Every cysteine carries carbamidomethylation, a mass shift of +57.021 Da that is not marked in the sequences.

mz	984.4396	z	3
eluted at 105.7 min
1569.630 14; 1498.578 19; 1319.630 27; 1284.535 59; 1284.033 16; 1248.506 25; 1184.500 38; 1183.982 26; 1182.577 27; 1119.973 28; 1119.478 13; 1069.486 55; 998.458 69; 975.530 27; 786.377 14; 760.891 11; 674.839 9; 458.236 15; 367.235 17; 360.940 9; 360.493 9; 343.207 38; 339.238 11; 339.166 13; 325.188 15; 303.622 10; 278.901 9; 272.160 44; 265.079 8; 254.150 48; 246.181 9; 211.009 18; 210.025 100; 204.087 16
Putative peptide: ALSIAEEDDEEDDTVHLAPDNVDDAPR
Chance of being right: 0.90
Formula: C121H187N33O53
Monoisotopic mass: 2950.2952 Da
Mass error: +0.6 ppm
Intensity explained: 58%
Cleavages seen: 12 of 26
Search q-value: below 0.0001
Neutral mass: 2950.297 Da
Order not shown by the fragments: A1-S3, D8-V15, P19-D20, N21-D23, A25-R27
Fragment annotation:
1569.630 14 <none>; 1498.578 19 <none>; 1319.630 27 <y12>; 1284.535 59 <none>; 1284.033 16 <y23++>; 1248.506 25 <y22++>; 1184.500 38 <b11-H2O>; 1183.982 26 <y21++>; 1182.577 27 <y11>; 1119.973 28 <y20++ isotope>; 1119.478 13 <y20++>; 1069.486 55 <y10>; 998.458 69 <y9>; 975.530 27 <none>; 786.377 14 <y7>; 760.891 11 <none>; 674.839 9 <none>; 458.236 15 <y4>; 367.235 17 <b4-H2O>; 360.940 9 <none>; 360.493 9 <none>; 343.207 38 <y3>; 339.238 11 <none>; 339.166 13 <none>; 325.188 15 <none>; 303.622 10 <none>; 278.901 9 <none>; 272.160 44 <b3>; 265.079 8 <none>; 254.150 48 <b3-H2O>; 246.181 9 <none>; 211.009 18 <none>; 210.025 100 <none>; 204.087 16 <none>

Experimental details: Taxonomy: Arabidopsis thaliana. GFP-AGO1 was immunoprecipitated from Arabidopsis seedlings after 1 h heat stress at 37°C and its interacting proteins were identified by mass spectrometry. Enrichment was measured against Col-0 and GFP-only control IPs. Conditions of this sample: material: seedlings, GFP immunoprecipitate. Proteins were proteolysed with trypsin. Mass spectrometer used: Q Exactive Plus.